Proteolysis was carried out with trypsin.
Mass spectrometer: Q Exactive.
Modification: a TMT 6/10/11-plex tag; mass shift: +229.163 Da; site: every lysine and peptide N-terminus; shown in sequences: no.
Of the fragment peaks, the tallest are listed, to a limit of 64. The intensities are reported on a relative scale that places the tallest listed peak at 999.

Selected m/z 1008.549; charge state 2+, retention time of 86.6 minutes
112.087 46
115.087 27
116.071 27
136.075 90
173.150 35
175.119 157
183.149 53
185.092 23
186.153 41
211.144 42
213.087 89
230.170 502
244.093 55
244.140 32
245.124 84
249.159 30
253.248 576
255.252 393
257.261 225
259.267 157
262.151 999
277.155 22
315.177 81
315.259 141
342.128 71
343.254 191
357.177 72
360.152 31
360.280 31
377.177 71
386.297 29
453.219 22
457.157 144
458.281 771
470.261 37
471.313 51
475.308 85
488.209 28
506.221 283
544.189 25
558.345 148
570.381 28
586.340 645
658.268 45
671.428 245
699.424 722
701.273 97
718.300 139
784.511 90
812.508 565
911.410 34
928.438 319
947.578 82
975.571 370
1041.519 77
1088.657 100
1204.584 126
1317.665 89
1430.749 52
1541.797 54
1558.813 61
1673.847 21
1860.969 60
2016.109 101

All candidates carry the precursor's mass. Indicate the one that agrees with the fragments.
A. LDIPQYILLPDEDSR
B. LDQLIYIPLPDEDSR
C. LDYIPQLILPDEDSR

B, LDQLIYIPLPDEDSR. Matched fragment ions of the b and y series: 9 for A, 19 for B and 9 for C.

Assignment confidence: 99%
Assigned peaks:
112.087  imm(R-NH3)
136.075  imm(Y)
175.119  y_1+
183.149  internal IP-CO
185.092  internal PD-CO
211.144  internal IP
213.087  internal PD
230.170  cleaved tag
244.093  internal DQ
244.140  y_2-H2O+
245.124  y_2-NH3+
249.159  internal IY-CO
262.151  y_2+
277.155  internal IY
315.259  a_1+
342.128  internal PDE
343.254  b_1+
357.177  internal DQL
360.152  y_3-NH3+
377.177  y_3+
457.157  internal PDED
458.281  b_2+
470.261  internal DQLI
488.209  y_4-H2O+
506.221  y_4+
544.189  internal PDEDS
558.345  a_3+
586.340  b_3+
671.428  a_4+
699.424  b_4+
701.273  y_6-NH3+
718.300  y_6+
784.511  a_5+
812.508  b_5+
911.410  y_8-NH3+
928.438  y_8+
947.578  a_6+
975.571  b_6+
1041.519  y_9+
1088.657  b_7+
1204.584  y_10+
1317.665  y_11+
1430.749  y_12+
1541.797  y_13-NH3+
1558.813  y_13+
1673.847  y_14+